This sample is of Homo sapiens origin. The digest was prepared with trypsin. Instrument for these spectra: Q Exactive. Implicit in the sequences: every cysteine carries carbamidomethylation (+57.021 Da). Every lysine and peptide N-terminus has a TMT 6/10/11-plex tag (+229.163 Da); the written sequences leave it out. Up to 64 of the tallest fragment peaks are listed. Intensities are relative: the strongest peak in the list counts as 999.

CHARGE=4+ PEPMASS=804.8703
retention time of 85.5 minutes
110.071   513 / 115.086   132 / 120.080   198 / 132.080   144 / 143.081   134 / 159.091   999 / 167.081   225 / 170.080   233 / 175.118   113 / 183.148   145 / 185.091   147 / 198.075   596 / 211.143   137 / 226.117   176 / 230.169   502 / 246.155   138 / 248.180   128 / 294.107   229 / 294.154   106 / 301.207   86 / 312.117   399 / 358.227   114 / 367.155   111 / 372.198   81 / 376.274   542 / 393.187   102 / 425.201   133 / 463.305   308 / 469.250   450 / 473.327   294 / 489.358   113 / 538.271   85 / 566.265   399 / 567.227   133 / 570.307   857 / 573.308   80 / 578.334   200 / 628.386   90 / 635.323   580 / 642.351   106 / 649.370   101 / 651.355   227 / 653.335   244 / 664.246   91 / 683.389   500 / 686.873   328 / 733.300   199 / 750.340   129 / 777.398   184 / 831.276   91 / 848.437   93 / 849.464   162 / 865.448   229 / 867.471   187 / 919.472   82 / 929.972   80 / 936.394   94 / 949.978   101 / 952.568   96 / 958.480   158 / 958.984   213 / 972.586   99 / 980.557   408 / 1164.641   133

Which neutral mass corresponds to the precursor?
M = (m/z − 1.00728) × 4 = 3215.452 Da.

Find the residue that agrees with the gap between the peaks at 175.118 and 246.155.
Spacing 71.037 -> alanine (A), residue mass 71.037.

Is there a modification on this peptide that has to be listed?
Yes. Modification entry: phosphorylation on S24 and phosphorylation on S27.

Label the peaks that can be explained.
{"175.118": "y1 +R", "246.155": "y2 +A", "567.227": "y5 +PGS(+79.97)", "831.276": "y7 +PS(+79.97)", "301.207": "b1 +A", "358.227": "b2 +G", "570.307": "b4 +PD", "683.389": "b5 +L", "867.471": "b7 +PS", "980.557": "b8 +L", "1164.641": "b10 +PS", "651.355": "b11++ +H", "686.873": "b12++ +A", "865.448": "b15++ +LED", "929.972": "b16++ +E", "958.480": "b17++ +G", "198.075": "y3-H2O++", "372.198": "y4-H3PO4", "469.250": "y5-H3PO4", "733.300": "y7-H3PO4", "367.155": "y7-H3PO4++", "849.464": "b7-H2O", "642.351": "b11-H2O++", "952.568": "a8", "115.086": "AA-CO internal", "143.081": "AA internal", "167.081": "PS-H2O internal", "183.148": "LP-CO internal", "185.091": "PS internal", "211.143": "LP internal", "393.187": "PSHA internal", "110.071": "immonium H", "159.091": "immonium W", "230.169": "tag ion", "958.984": "b17++ isotope"}

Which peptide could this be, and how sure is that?
1) AGPDLPSLPSHALEDEGWAAAAPS(+79.97)PGS(+79.97)AR - 99%

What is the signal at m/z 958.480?
m/z 958.480 is assigned as b17++, that is, the first 17 residues (AGPDLPSLPSHALEDEG), charge 2+.

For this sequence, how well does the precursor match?
Calc. m/z 804.8705, error -0.2 ppm.